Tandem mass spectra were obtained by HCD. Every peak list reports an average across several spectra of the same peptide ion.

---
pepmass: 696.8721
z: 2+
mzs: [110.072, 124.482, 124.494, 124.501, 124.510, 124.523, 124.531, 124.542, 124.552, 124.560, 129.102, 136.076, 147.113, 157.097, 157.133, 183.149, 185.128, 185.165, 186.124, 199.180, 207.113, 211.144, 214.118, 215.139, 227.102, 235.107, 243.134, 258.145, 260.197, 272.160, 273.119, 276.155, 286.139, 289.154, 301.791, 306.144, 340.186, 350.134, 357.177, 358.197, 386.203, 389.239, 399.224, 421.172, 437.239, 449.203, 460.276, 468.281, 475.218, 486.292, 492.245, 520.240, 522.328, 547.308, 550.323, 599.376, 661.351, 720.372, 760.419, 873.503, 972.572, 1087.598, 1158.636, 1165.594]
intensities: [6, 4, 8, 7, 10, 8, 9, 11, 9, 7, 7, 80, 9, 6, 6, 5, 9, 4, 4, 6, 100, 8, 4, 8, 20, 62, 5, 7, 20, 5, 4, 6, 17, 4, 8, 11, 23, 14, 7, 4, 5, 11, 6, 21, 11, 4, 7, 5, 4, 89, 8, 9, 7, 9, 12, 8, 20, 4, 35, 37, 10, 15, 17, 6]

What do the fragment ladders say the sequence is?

The uncharged mass of the precursor at m/z 696.8721 (2+) is 1391.730 Da.

y ladder as read from the C-terminus, with water plus a proton (19.018) as the base:
y1 147.113: +128.095 = K
y2 276.155: +129.042 = E
y3 389.239: +113.084 = L/I
y4 460.276: +71.037 = A
y5 547.308: +87.032 = S
y6 661.351: +114.043 = N
y7 760.419: +99.068 = V
y8 873.503: +113.084 = L/I
y9 972.572: +99.069 = V
y10 1087.598: +115.026 = D
y11 1158.636: +71.038 = A
Last y ion to MH+: 234.10 = a mass that would fit A + Y, or F + S, or H + P

b-ion ladder, read starting at the N-terminus, from a single proton (1.007):
b2 235.107: +234.100 = a mass that would fit A + Y, or F + S, or H + P
b3 306.144: +71.037 = A
b4 421.172: +115.028 = D
b5 520.240: +99.068 = V

Result: <gap 234.100>ADVLVNSALEK, incomplete where a mass is shown. I and L are not distinguished.

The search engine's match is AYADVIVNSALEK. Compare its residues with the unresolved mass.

- AY: calculated 234.100, observed 234.100
Whole peptide: calculated 1391.730 Da, measured 1391.730.

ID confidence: confident
Labelled peaks:
147.113  y1
276.155  y2
389.239  y3
460.276  y4
547.308  y5
661.351  y6
760.419  y7
873.503  y8
972.572  y9
1087.598  y10
1158.636  y11
235.107  b2
306.144  b3
421.172  b4
520.240  b5
129.102  y1-H2O
258.145  y2-H2O
207.113  a2
492.245  a5
157.133  AL-CO internal
185.128  AL internal
186.124  VN-CO internal
214.118  VN internal
215.139  LE-CO internal
243.134  LE internal
272.160  SAL internal
273.119  NSA internal
286.139  ADV internal
350.134  YAD internal
386.203  NSAL internal
399.224  ADVI internal
449.203  YADV internal
136.076  Imm-Y